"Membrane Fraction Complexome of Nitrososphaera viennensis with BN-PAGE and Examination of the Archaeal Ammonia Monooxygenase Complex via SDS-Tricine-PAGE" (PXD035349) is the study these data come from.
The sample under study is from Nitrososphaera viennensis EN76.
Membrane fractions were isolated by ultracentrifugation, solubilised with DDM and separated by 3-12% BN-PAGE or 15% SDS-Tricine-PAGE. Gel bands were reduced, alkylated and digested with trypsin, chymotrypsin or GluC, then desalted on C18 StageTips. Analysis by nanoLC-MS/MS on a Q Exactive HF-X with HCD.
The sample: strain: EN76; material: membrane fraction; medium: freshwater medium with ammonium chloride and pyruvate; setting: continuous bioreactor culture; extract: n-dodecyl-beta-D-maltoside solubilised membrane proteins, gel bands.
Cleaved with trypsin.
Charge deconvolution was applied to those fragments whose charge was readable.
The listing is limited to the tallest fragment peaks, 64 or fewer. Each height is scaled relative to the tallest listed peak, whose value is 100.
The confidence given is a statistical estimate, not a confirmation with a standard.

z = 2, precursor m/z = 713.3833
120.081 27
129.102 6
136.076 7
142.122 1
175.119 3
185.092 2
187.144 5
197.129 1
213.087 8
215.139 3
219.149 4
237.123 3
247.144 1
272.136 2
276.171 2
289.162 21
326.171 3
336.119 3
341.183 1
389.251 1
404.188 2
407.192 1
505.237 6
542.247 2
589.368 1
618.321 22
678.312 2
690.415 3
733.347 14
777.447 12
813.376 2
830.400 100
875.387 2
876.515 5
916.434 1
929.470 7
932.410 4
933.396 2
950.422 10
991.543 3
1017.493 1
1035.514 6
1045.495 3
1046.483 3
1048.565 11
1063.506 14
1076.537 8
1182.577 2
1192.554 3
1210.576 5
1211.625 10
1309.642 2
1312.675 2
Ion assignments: 175.12 is y1 +R | 389.25 is y3 +TL | 589.37 is y5 +SI | 690.42 is y6 +T | 777.45 is y7 +S | 876.52 is y8 +V | 991.54 is y9 +D | 1048.57 is y10 +G | 1211.63 is y11 +Y | 1312.68 is y12 +T | 215.14 is b2 +IT | 197.13 is b2-H2O | 187.14 is a2 | 136.08 is Y immonium
Hits: {"ITYGDVSTSITLR": "99%"}
Modified residues: none | Molecular formula: C62H104N16O22 | Intensity explained: 18% | Backbone bonds with an ion: 10 of 12 | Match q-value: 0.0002 | Source protein: Uncharacterized protein (NVIE_016740, A0A060HS03) | Location: 698-710 | Taxon: Nitrososphaera viennensis | Order not fixed by the main ion series: S9-I10, T11-L12